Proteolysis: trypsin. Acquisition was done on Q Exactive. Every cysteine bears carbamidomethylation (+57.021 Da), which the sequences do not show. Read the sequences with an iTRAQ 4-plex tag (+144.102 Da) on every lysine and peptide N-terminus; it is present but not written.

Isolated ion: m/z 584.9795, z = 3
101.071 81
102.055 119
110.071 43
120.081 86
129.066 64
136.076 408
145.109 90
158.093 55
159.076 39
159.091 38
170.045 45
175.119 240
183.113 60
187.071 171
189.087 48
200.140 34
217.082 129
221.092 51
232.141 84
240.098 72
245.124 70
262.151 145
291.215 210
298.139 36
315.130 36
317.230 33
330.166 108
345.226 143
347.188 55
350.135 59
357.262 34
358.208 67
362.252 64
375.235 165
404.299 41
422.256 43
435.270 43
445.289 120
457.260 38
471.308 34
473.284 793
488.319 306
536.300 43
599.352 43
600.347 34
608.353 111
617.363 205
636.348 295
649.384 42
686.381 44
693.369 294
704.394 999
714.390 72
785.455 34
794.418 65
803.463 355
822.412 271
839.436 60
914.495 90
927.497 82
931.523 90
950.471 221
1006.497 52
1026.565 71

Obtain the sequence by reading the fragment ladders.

At charge 3+, a precursor m/z of 584.9795 gives a neutral mass of 1751.917 Da.

The y ladder begins at 19.018 (water plus a proton) and is read from the C-terminus:
y1 175.119: +156.101 = R
y2 262.151: +87.032 = S
y3 375.235: +113.084 = L/I
y4 488.319: +113.084 = L/I
y5 617.363: +129.044 = E
y6 704.394: +87.031 = S
y7 803.463: +99.069 = V
y8 931.523: +128.060 = Q
Gap from the last y ion to MH+: 821.40 = a gap of unknown composition

b series (read from the N-terminus; start 1.007, a proton):
b1 232.141: +231.134 = S with the terminal +144.10
b2 345.226: +113.085 = L/I
b3 473.284: +128.058 = Q
b4 636.348: +163.064 = Y
b5 693.369: +57.021 = G
b6 822.412: +129.043 = E
b7 950.471: +128.059 = Q

The spectrum matches SLQYGEQVSEILSR, whose calculated mass is 1751.918 Da. Caveat: nothing in these steps tells L from I.

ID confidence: 0.99
Fragment ions: 704.394 y6, 473.284 b3, 136.076 Imm-Y, 803.463 y7, 488.319 y4, 636.348 b4, 693.369 b5, 822.412 b6, 175.119 y1, 950.471 b7, 617.363 y5, 187.071 internal GE, 375.235 y3, 262.151 y2, 345.226 b2, 217.082 internal SE, 445.289 a3, 102.055 Imm-E, 608.353 a4, 330.166 internal SEI, 145.109 tag ion, 914.495 y8-NH3, 931.523 y8, 232.141 b1, 101.071 Imm-Q, 245.124 y2-NH3, 358.208 y3-NH3, 794.418 a6, 350.135 internal YGE, 158.093 y1-NH3, 221.092 internal YG, 189.087 internal SE-CO, 686.381 y6-H2O, 599.352 y5-H2O, 159.076 internal GE-CO, 457.260 y8-H2O^2+, 315.130 internal GEQ, 785.455 y7-H2O, 317.230 a2